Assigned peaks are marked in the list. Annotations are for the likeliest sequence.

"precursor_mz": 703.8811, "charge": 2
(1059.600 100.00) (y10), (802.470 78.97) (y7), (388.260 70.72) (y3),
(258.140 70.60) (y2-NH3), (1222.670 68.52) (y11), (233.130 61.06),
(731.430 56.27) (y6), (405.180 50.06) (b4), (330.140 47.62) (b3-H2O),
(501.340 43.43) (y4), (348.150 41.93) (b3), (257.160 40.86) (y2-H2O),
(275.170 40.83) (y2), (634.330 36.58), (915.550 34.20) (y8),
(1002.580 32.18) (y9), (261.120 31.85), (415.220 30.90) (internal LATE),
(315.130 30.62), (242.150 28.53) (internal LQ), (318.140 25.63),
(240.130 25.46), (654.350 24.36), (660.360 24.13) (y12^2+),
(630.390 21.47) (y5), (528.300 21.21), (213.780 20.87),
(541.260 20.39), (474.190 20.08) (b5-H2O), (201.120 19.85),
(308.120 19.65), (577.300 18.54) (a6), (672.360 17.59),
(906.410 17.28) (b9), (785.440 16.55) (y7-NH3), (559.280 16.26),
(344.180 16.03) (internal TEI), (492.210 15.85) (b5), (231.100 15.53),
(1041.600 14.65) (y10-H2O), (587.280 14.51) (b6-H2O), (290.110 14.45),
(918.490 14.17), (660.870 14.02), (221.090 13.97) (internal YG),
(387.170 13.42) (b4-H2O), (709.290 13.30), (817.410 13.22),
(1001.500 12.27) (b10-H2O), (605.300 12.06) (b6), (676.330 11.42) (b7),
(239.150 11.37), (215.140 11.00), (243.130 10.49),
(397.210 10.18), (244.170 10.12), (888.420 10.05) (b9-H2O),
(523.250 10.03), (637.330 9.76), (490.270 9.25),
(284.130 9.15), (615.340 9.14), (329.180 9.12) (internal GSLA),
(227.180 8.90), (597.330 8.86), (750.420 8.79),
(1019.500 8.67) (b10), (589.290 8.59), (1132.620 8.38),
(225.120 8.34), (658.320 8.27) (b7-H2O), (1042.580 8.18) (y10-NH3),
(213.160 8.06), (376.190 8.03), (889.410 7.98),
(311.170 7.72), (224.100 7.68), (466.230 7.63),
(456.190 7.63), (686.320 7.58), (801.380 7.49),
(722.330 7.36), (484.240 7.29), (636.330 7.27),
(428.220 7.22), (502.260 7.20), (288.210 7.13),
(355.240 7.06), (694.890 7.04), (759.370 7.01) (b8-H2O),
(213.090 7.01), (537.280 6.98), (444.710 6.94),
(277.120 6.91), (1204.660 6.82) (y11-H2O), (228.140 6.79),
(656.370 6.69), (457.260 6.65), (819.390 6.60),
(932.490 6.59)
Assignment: SPYGSLATEILQK
Confidence: 0.99
Runners-up: n/a
Calculated mass: 1405.7453 Da
Precursor mass error: +1.7 ppm
Cleavages seen: 11 of 12
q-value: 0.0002
From protein: UDP-glucuronosyltransferase 1A1 (Ugt1a1, Q64550)
Protein positions: 230-242
Observed mass: 1405.748 Da
Order not shown by the fragments: Q12-K13

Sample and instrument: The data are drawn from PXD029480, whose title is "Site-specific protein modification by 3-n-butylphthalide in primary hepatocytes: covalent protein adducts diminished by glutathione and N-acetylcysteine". Sample from Rattus norvegicus. Enzymatic digestion was performed using trypsin. The mass spectrometer used for acquisition was Q Exactive HF-X.